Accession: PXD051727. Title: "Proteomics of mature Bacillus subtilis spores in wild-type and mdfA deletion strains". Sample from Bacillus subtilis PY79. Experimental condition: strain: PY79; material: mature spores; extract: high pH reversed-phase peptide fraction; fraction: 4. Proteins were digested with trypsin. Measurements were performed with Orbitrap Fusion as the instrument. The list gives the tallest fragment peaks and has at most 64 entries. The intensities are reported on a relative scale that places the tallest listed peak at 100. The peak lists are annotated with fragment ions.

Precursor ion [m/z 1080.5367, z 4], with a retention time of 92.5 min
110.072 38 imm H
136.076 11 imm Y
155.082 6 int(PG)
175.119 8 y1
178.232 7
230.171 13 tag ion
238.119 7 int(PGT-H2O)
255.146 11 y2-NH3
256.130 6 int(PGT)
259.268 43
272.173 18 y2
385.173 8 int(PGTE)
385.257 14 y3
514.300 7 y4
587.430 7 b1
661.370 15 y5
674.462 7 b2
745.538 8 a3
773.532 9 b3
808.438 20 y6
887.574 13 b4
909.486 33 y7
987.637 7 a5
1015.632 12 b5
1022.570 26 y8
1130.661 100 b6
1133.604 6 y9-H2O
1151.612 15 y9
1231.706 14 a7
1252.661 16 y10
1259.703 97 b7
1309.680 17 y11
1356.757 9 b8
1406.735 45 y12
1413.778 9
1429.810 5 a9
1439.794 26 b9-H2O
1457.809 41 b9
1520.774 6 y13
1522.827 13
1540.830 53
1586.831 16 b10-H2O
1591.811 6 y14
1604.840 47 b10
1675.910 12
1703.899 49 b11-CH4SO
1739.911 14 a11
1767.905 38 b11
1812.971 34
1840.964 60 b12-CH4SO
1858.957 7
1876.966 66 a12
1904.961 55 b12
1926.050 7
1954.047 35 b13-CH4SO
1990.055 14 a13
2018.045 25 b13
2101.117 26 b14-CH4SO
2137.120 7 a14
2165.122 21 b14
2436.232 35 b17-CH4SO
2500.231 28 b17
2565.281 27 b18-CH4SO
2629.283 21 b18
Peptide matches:
  (tmt)-K(tmt)SVNQDEPTM(ox)YHLFYGDEVANPGTELTFFEIPR [99%]
Elemental formula: C190[13C]8H294N44[15N]2O60S | Calculated monoisotopic mass: 4318.1298 Da | Share of listed intensity explained: 87% | Bond coverage: 30 of 32 | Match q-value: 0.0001 | Protein's organism: Bacillus subtilis | Residues the ladder does not order: Y15-D17